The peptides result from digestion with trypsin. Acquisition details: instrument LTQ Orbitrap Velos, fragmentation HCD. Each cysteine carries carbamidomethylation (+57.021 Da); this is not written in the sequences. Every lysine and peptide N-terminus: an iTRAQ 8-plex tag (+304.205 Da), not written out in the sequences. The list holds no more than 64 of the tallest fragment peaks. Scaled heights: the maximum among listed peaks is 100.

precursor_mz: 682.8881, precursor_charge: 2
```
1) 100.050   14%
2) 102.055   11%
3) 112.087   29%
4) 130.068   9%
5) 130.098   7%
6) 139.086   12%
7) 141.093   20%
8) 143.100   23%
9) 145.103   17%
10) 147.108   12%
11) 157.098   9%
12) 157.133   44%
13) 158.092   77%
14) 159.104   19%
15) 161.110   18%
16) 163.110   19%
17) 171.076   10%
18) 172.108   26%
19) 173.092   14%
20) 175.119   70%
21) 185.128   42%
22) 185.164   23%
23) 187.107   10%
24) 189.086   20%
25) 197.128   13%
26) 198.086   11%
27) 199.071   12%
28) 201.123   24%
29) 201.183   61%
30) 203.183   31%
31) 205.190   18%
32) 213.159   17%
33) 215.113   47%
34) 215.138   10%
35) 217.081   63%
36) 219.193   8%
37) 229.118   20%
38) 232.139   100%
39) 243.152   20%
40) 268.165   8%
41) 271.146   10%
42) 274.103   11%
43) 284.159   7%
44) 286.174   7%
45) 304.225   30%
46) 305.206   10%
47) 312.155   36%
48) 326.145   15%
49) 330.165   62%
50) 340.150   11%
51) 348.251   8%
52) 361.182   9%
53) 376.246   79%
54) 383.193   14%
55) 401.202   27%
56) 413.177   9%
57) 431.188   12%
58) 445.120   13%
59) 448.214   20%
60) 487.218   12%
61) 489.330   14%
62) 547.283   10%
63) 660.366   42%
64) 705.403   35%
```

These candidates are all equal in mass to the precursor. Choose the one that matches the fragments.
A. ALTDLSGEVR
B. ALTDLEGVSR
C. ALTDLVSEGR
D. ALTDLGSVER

C, which is ALTDLVSEGR. Totals of matched b and y ions: 6 for A, 6 for B, 9 for C and 6 for D.

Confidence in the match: very strong
Peak identities: y1 +R 175.119; y2 +G 232.139; y3 +E 361.182; y4 +S 448.214; y5 +V 547.283; y6 +L 660.366; b1 +A 376.246; b2 +L 489.330; b4 +TD 705.403; y1-NH3 158.092; y2-NH3 215.113; y4-NH3 431.188; a1 348.251; int. SEG 274.103; int. LTD-H2O 312.155; int. LTD 330.165; immonium E 102.055; immonium R-NH3 112.087; intact tag 305.206